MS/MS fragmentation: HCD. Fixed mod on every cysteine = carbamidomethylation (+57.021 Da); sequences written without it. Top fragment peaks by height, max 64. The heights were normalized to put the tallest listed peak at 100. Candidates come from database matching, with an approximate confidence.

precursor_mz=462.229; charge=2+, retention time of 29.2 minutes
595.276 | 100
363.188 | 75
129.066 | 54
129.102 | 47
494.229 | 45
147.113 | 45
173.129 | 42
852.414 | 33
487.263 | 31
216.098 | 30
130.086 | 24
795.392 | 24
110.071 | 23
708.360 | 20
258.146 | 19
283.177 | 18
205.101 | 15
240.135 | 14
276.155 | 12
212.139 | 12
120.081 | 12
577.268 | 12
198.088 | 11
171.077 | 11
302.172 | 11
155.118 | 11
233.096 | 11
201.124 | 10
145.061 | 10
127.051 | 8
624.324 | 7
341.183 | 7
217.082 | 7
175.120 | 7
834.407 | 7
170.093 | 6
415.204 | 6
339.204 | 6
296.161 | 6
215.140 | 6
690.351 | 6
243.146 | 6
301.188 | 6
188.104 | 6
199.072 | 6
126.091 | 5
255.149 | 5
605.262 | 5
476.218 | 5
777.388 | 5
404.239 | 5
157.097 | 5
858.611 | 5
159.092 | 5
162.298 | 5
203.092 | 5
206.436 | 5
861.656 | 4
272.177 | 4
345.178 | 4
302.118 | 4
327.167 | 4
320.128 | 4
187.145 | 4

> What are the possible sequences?
AGSLTMSEK
Certainty: almost certain

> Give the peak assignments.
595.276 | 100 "y5"
363.188 | 75 "y3"
129.066 | 54 "b2"
129.102 | 47 "y1-H2O"
494.229 | 45 "y4"
147.113 | 45 "y1"
173.129 | 42 "internal-SL-CO"
852.414 | 33 "y8"
487.263 | 31 "?"
216.098 | 30 "b3"
130.086 | 24 "y1-NH3"
795.392 | 24 "y7"
110.071 | 23 "?"
708.360 | 20 "y6"
258.146 | 19 "y2-H2O"
283.177 | 18 "?"
205.101 | 15 "internal-TM-CO"
240.135 | 14 "?"
276.155 | 12 "y2"
212.139 | 12 "?"
120.081 | 12 "?"
577.268 | 12 "y5-H2O"
198.088 | 11 "b3-H2O"
171.077 | 11 "?"
302.172 | 11 "internal-SLT"
155.118 | 11 "?"
233.096 | 11 "internal-TM"
201.124 | 10 "internal-SL"
145.061 | 10 "internal-GS"
127.051 | 8 "internal-GS-H2O"
624.324 | 7 "?"
341.183 | 7 "?"
217.082 | 7 "internal-SE"
175.120 | 7 "?"
834.407 | 7 "y8-H2O"
170.093 | 6 "?"
415.204 | 6 "?"
339.204 | 6 "?"
296.161 | 6 "?"
215.140 | 6 "internal-LT"
690.351 | 6 "y6-H2O"
243.146 | 6 "?"
301.188 | 6 "?"
188.104 | 6 "a3"
199.072 | 6 "internal-SE-H2O"
126.091 | 5 "?"
255.149 | 5 "?"
605.262 | 5 "?"
476.218 | 5 "y4-H2O"
777.388 | 5 "y7-H2O"
404.239 | 5 "?"
157.097 | 5 "?"
858.611 | 5 "?"
159.092 | 5 "?"
162.298 | 5 "?"
203.092 | 5 "?"
206.436 | 5 "?"
861.656 | 4 "?"
272.177 | 4 "?"
345.178 | 4 "y3-H2O"
302.118 | 4 "internal-TMS-H2O"
327.167 | 4 "?"
320.128 | 4 "internal-TMS"
187.145 | 4 "internal-LT-CO"